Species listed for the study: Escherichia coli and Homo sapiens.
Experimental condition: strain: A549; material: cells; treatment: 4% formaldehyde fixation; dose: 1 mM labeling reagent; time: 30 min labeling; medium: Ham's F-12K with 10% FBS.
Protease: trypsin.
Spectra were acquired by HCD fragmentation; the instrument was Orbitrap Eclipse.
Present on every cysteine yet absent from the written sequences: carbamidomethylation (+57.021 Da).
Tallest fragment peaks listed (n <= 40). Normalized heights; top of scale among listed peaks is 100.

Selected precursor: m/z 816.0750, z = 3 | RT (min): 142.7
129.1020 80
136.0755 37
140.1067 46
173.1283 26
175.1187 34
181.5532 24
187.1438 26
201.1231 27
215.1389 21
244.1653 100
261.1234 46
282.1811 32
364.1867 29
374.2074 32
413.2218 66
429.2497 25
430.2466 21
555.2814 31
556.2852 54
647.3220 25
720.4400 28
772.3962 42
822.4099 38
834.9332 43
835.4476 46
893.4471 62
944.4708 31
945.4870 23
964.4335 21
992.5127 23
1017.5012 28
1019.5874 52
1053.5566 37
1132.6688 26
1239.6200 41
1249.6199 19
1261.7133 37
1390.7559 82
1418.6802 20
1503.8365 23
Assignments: 244.1653 [y2], 1053.5566 [y10], 1239.6200 [y12], 834.9332 [y16++], 1017.5012 [y19++], 772.3962 [y21+++], 413.2218 [b3], 647.3220 [b5], 129.1020 [y1-H2O], 429.2497 [int. PK[+56.0262]F], 430.2466 [int. PGFK]
Possible identities:
1. MPK[+56.0262]FSMPGFKGEGPDVDVNLPK | 0.40